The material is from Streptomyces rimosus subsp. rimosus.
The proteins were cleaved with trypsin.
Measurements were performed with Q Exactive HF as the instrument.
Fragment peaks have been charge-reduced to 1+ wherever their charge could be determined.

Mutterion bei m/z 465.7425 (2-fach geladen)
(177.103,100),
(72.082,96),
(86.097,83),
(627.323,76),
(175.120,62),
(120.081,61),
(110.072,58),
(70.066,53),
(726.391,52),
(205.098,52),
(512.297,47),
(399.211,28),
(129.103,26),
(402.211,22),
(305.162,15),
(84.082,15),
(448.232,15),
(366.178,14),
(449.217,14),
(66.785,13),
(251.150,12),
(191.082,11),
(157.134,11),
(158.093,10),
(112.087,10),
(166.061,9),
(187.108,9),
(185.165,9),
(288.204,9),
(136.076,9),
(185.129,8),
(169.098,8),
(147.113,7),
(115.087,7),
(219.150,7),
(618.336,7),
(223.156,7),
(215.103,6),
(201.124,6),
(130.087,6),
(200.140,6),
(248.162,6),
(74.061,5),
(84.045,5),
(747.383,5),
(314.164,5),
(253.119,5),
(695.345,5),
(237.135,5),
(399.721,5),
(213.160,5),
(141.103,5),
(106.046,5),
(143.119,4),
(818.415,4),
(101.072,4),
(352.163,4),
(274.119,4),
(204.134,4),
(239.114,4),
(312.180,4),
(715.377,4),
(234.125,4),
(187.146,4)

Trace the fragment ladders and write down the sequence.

In neutral form, the 2+ precursor at m/z 465.7425 has a mass of 929.470 Da.

y series (read from the C-terminus; start 19.018, water plus a proton):
y1 175.120: +156.102 = R
y2 312.180: +137.060 = H
y3 399.211: +87.031 = S
y4 512.297: +113.086 = L/I
y5 627.323: +115.026 = D
y6 726.391: +99.068 = V
How far from the last y ion to MH+? 204.09 = a gap consistent with F + G

Sequence with mass gaps: [204.09]VDLSHR. L = Leu or Ile.

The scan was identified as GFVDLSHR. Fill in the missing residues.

GF weighs 204.090, for the gap of 204.09.
Calculated mass 929.472 Da; observed 929.470 Da.

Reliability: 99%
Ion assignments: a2 (177.103), immonium V (72.082), immonium L/I (86.097), y5 (627.323), y1 (175.120), immonium F (120.081), immonium H (110.072), y6 (726.391), b2 (205.098), y4 (512.297), y3 (399.211), y5-H2O(2+) (305.162), y1-NH3 (158.093), immonium R-NH3 (112.087), internal VD-CO (187.108), internal VD (215.103), internal LS (201.124), y5(2+) (314.164), y2 (312.180)